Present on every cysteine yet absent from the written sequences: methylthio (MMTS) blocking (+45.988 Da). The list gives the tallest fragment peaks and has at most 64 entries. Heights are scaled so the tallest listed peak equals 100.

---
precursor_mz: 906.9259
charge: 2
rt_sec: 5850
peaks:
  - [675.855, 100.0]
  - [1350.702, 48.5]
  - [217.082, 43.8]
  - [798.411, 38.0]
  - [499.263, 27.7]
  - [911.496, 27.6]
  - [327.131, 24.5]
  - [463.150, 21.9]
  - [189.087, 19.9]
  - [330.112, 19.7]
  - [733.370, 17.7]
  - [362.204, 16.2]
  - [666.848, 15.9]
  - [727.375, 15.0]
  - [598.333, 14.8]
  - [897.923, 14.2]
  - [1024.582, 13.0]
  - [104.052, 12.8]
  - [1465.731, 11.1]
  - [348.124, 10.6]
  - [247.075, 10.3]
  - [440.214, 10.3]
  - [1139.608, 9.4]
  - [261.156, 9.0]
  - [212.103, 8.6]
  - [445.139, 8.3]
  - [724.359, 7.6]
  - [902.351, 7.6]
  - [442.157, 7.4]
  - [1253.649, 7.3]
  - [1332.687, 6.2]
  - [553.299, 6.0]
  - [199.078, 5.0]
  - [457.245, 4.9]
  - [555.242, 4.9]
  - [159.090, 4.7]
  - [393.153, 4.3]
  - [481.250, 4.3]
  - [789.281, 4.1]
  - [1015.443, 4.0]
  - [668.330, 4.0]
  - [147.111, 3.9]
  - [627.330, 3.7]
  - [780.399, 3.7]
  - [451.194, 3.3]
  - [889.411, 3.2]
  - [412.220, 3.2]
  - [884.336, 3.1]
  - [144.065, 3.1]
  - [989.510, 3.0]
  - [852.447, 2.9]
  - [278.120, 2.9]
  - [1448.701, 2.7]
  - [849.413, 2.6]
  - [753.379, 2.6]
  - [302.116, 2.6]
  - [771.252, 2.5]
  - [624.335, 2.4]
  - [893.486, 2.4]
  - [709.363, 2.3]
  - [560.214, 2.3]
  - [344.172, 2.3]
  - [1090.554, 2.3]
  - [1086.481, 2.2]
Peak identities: [(104.052, "Imm-M"), (147.111, "y1+"), (189.087, "a2+"), (212.103, "internal PN"), (217.082, "b2+"), (247.075, "internal MD"), (261.156, "y2+"), (327.131, "internal DPN"), (330.112, "b3-H2O+"), (348.124, "b3+"), (362.204, "y3+"), (440.214, "internal PNDL"), (442.157, "internal DPND"), (445.139, "b4-H2O+"), (463.150, "b4+"), (481.250, "y4-H2O+"), (499.263, "y4+"), (553.299, "internal PNDLL"), (598.333, "y5+"), (624.335, "internal PNDLLA"), (627.330, "y11++"), (666.848, "y12-H2O++"), (675.855, "y12++"), (709.363, "y6-H2O+"), (724.359, "y13-H2O++"), (727.375, "y6+"), (733.370, "y13++"), (780.399, "y7-H2O+"), (789.281, "b7+"), (798.411, "y7+"), (849.413, "y15++"), (893.486, "y8-H2O+"), (897.923, "p-H2O++"), (902.351, "b8+"), (911.496, "y8+"), (1015.443, "b9+"), (1024.582, "y9+"), (1086.481, "b10+"), (1139.608, "y10+"), (1253.649, "y11+"), (1332.687, "y12-H2O+"), (1350.702, "y12+"), (1448.701, "y13-NH3+"), (1465.731, "y13+")]
Match: DTMDPNDLLAEVHTNK [0.99]
Elemental formula: C75H121N21O29S
Theoretical neutral mass: 1811.8360 Da
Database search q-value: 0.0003
Protein's organism: Heligmosomoides polygyrus

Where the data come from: The sample originates from Heligmosomoides polygyrus bakeri. Recorded for this sample: material: excretory-secretory products; time: L4 stage (6 days post infection). Enzymatic digestion was performed using trypsin. MS used: LTQ Orbitrap Elite.